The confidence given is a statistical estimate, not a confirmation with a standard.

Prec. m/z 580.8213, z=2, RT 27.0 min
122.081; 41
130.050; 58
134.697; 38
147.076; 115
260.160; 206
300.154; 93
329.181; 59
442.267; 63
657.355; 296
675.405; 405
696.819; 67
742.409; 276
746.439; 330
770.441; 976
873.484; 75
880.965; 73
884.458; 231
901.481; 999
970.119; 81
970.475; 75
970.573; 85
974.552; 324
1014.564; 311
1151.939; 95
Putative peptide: KAELTNLMIQ 99%
Molecular formula: C50H89N13O16S
Share of listed intensity explained: 63%
Bond coverage: 6 of 9
Protein: tRNA (5-methylaminomethyl-2-thiouridylate)-methyltransferase (SS50377_15499, V6LIW3)
Location: 362-371
Organism: Spironucleus salmonicida
Measured neutral mass: 1159.628 Da
Residues the ladder does not order: K1-E3, T5-N6
Fragment matches: 130.050 is y(1)-NH3+; 147.076 is y(1)+; 260.160 is y(2)+; 329.181 is b(3)+; 442.267 is b(4)+; 657.355 is b(6)+; 770.441 is b(7)+; 873.484 is a(8)+; 884.458 is b(8)-NH3+; 901.481 is b(8)+; 1014.564 is b(9)+

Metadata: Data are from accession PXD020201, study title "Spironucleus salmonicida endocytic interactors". The sample analysed here came from Spironucleus salmonicida. Digested with trypsin. The mass spectrometer was Orbitrap Fusion Lumos.